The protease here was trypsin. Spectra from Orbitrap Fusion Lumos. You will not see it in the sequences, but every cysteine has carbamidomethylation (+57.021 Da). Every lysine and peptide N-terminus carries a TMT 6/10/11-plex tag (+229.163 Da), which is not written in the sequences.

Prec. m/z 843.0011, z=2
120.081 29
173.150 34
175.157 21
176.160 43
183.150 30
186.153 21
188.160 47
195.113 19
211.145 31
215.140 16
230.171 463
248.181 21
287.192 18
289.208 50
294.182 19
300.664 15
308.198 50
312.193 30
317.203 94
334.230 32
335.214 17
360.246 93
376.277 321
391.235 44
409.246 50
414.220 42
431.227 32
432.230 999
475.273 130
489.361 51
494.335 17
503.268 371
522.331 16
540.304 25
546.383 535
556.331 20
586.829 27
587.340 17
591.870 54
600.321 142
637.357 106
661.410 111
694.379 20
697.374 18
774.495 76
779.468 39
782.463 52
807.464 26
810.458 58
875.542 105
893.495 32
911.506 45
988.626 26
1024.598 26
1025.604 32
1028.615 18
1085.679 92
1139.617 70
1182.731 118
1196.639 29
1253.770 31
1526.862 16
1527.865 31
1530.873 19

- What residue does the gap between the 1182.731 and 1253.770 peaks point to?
  A difference of 71.039 is observed; it matches alanine (A), residue mass 71.037.

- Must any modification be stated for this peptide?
  No, none to report.

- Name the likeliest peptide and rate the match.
  SDAPPLTLDGIK (high, 99%)

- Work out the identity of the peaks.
  183.150,int(PL-CO)
195.113,int(PP)
211.145,int(PL)
215.140,int(LT)
230.171,cleaved tag
289.208,a1
294.182,int(PLT-H2O)
308.198,int(PPL)
312.193,int(PLT)
317.203,b1
376.277,y1
409.246,int(PPLT)
414.220,b2-H2O
432.230,b2
475.273,a3
489.361,y2
503.268,b3
522.331,int(PPLTL)
540.304,int(PLTLD)
546.383,y3
591.870,y9++
600.321,b4
637.357,int(PPLTLD)
661.410,y4
697.374,b5
774.495,y5
782.463,a6
810.458,b6
875.542,y6
893.495,b7-H2O
911.506,b7
988.626,y7
1024.598,b8
1025.604,b8 isotope
1085.679,y8
1139.617,b9
1182.731,y9
1196.639,b10
1253.770,y10

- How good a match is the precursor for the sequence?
  theoretical_mz=842.9979; error=+3.8 ppm.